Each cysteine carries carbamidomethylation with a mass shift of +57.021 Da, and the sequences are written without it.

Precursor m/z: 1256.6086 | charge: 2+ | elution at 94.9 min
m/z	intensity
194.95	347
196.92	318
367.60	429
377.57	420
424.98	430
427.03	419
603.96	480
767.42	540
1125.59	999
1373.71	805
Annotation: y9 1125.59; y11 1373.71
Potential peptides:
1) ETCTLYEEIFTPHQNELLFK - 60%
Observed mass: 2511.203 Da

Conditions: Conditions of this sample: organism: Helicobacter pylori. Enzyme used for proteolysis: trypsin.